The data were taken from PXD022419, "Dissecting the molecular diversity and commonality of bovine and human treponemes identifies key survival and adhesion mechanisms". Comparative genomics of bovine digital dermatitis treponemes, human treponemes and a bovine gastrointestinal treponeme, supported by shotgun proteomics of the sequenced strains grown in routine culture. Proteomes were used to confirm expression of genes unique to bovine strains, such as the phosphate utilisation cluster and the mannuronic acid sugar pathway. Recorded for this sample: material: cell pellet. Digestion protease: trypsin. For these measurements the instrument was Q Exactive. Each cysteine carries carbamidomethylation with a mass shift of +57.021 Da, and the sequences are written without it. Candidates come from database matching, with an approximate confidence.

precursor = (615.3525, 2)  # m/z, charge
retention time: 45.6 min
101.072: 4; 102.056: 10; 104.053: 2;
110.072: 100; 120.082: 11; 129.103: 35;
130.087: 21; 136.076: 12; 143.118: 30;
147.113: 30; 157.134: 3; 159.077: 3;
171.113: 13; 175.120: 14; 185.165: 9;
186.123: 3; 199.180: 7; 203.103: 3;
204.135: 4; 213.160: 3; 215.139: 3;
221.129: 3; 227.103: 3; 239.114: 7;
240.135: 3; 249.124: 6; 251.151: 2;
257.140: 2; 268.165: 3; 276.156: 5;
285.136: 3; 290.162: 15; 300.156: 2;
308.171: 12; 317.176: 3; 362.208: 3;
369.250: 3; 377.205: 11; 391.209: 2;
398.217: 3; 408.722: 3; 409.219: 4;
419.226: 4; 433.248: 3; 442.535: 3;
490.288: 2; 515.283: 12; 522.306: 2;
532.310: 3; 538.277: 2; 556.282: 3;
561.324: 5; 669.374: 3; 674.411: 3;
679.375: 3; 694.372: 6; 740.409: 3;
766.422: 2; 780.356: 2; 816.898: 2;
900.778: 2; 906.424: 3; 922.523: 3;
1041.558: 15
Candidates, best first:
1. GLHTFIALTEK, probability 0.99
Modifications: none
Explained intensity: 69%
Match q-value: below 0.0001
Residues whose order the peaks leave open: G1-L2
Fragment annotation: 147.113 (y1), 276.156 (y2), 377.205 (y3), 490.288 (y4), 561.324 (y5), 674.411 (y6), 922.523 (y8), 171.113 (b2), 308.171 (b3), 409.219 (b4), 556.282 (b5), 669.374 (b6), 740.409 (b7), 129.103 (y1-H2O), 130.087 (y1-NH3), 290.162 (b3-H2O), 391.209 (b4-H2O), 538.277 (b5-H2O), 143.118 (a2), 215.139 (int. LT), 221.129 (int. TF-CO), 239.114 (int. HT), 249.124 (int. TF), 251.151 (int. LH), 362.208 (int. TFI), 433.248 (int. TFIA), 102.056 (immonium E), 110.072 (immonium H), 120.082 (immonium F)